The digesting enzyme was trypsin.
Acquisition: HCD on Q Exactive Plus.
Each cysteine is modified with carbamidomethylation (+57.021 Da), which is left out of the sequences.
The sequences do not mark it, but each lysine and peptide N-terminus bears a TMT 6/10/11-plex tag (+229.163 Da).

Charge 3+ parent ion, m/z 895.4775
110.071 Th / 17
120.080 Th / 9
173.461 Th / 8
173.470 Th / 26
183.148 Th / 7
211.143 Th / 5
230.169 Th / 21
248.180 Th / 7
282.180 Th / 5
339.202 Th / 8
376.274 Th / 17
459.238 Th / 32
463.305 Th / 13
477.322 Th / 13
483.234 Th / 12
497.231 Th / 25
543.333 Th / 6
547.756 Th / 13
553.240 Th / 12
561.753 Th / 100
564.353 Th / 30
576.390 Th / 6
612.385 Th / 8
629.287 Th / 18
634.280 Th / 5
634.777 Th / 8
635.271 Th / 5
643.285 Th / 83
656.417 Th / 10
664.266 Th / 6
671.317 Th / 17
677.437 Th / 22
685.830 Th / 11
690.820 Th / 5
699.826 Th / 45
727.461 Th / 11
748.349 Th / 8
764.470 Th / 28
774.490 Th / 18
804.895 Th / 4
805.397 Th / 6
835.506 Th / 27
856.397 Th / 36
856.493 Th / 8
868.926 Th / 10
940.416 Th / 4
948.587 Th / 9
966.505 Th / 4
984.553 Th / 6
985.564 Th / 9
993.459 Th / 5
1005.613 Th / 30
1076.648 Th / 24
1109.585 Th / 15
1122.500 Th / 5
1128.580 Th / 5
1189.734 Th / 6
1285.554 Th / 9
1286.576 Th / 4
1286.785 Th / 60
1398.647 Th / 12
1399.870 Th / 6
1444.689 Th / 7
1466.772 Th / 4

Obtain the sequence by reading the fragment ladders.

A neutral mass of 2683.411 Da follows from the precursor at m/z 895.4775 with charge 3+.

y fragments, read from the C-terminus, starting with one water and one proton (19.018):
y1 376.274: +357.256 = K(+229.16)
y2 463.305: +87.031 = S
y3 564.353: +101.048 = T
y4 677.437: +113.084 = L/I
y5 764.470: +87.033 = S
y6 835.506: +71.036 = A
y7 948.587: +113.081 = L/I
y8 1005.613: +57.026 = G
y9 1076.648: +71.035 = A
y10 1189.734: +113.086 = L/I
y11 1286.785: +97.051 = P
y12 1399.870: +113.085 = L/I
Delta (MH+ - last y): 1284.55 = an unassigned stretch

b series, read from the N-terminus, starting from a proton (1.007):
b2 459.238: +458.231 = a gap that could be D + N, after taking off the terminal +229.16
b4 671.317: +212.079 = a gap that could be D + P
b6 856.397: +185.080 = a gap that could be A + N, or G + Q
b7 993.459: +137.062 = H
b8 1122.500: +129.041 = E
b9 1285.554: +163.054 = Y
b10 1398.647: +113.093 = L/I

Reading, N- to C-terminus: <gap 458.231><gap 212.079><gap 185.080>HEYLPLAGLASLTSK (unresolved stretches are given as masses). Read L as L or I.

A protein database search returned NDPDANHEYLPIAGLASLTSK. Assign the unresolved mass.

458.231 Da is (tmt)-ND, whose residues add up to 458.233.
212.079 Da is PD, whose residues add up to 212.080.
185.080 Da is AN, whose residues add up to 185.080.
Whole peptide: calculated 2683.422 Da, measured 2683.411.

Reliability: near certain, 99%
Matched peaks: imm(H) (110.071); int(LP-CO) (183.148); int(LP) (211.143); cleaved tag (230.169); int(PIA) (282.180); int(PIAG) (339.202); y1 (376.274); b2 (459.238); y2 (463.305); b7 2+ (497.231); b8-NH3 2+ (553.240); b8 2+ (561.753); y3 (564.353); b9-H2O 2+ (634.280); b9-NH3 2+ (634.777); b9 2+ (643.285); int(PDANHE) (664.266); b4 (671.317); y4 (677.437); b10-H2O 2+ (690.820); b10 2+ (699.826); b11 2+ (748.349); y5 (764.470); b12 2+ (804.895); b12 2+ isotope (805.397); y6 (835.506); b6 (856.397); b14 2+ (868.926); y7 (948.587); b7 (993.459); y8 (1005.613); y9 (1076.648); b8 (1122.500); y10 (1189.734); b9 (1285.554); y11 (1286.785); b10 (1398.647); y12 (1399.870)